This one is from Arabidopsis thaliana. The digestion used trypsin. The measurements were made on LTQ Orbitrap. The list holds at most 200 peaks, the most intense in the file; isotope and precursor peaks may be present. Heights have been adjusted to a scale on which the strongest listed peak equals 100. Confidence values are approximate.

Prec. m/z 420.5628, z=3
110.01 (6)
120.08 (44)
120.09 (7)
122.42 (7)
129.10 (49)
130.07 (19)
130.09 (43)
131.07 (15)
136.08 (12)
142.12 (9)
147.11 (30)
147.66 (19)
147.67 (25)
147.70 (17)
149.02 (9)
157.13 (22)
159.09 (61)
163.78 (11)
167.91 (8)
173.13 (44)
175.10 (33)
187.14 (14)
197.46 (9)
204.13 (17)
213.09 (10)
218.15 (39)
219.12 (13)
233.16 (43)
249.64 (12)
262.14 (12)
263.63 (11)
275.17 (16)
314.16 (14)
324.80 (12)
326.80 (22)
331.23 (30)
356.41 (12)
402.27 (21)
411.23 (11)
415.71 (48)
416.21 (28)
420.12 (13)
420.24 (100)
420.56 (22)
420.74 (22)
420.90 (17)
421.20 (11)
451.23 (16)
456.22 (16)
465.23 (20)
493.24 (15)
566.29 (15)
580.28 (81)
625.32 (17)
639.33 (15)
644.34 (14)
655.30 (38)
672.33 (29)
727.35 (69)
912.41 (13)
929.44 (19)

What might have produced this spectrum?
KREEEWALAK
Est. probability: 0.99

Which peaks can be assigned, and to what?
y1-H2O = 129.10 | y1-NH3 = 130.09 | y1 = 147.11 | immonium W = 159.09 | y2 = 218.15 | b4-NH3^2 = 263.63 | y3 = 331.23 | y4 = 402.27 | precursor^3 = 420.56 | precursor^3 13C = 420.90 | b7-H2O^2 = 456.22 | b7^2 = 465.23 | y9^2 = 566.29 | b5-NH3 = 655.30 | b5 = 672.33 | b7-NH3 = 912.41 | b7 = 929.44

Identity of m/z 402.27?
m/z 402.27, ion y4, the last 4 residues (ALAK), charge 1+.

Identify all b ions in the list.
b5 and b7.

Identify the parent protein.
Large ribosomal subunit protein uL30w (RPL7D, Q9LHP1), residues 19 to 28.

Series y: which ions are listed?
y1, y2, y3, y4 and y9.